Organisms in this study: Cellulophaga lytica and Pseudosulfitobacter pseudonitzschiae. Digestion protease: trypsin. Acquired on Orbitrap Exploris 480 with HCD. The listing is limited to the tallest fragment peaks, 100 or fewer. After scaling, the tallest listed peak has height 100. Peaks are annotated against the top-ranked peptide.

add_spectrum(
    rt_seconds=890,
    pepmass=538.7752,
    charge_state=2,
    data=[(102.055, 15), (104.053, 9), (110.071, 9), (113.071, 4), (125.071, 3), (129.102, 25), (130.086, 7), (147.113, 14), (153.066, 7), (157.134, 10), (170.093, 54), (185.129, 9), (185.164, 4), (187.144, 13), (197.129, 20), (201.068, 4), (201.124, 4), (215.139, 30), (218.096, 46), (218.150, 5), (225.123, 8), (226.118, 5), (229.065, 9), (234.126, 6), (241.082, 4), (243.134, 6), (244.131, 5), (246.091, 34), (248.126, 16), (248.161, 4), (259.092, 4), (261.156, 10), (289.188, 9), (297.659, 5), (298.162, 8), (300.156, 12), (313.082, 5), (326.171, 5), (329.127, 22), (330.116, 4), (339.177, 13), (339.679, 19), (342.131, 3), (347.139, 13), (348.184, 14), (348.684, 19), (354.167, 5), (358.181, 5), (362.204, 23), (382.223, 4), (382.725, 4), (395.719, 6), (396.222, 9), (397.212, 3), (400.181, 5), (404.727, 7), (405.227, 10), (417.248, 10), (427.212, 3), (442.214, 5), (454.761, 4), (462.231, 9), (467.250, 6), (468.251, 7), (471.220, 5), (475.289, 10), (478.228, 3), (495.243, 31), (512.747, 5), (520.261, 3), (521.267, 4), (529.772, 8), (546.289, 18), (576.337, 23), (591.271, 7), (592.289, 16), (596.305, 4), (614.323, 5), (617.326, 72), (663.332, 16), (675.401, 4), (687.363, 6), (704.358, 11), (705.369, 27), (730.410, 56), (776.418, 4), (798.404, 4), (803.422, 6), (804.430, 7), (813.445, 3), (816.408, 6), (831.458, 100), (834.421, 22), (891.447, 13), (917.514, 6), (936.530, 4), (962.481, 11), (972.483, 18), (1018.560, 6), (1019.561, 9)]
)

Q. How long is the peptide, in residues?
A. Peptide length = 10 residues.

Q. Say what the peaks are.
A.
E immonium: 102.055
M immonium: 104.053
y1-H2O: 129.102
y1-NH3: 130.086
y1: 147.113
y2-NH3: 201.124
a2: 218.096
y2: 218.150
b2-NH3: 229.065
b2: 246.091
y3: 289.188
b3-H2O: 329.127
b3-NH3: 330.116
b3: 347.139
int(AEQA): 400.181
y4: 417.248
b4-H2O: 442.214
precursor-H2O 2+: 529.772
y5: 546.289
y6: 617.326
y7: 730.410
y8-H2O: 813.445
y8: 831.458

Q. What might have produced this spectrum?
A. NMTIAEQAAK
Match confidence: 99%
Alternative assignments: none

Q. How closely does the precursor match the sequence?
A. The calculated value is m/z 538.7739, and the resulting error is +2.5 ppm.

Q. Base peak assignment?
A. The ion observed at m/z 831.458 is y8. It represents the last 8 residues (TIAEQAAK), charge 1+.

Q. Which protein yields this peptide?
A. Inosine-5'-monophosphate dehydrogenase (guaB, F0RFY9, Cellulophaga lytica), residues 77 to 86.

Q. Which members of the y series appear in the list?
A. y1, y2, y3, y4, y5, y6, y7 and y8.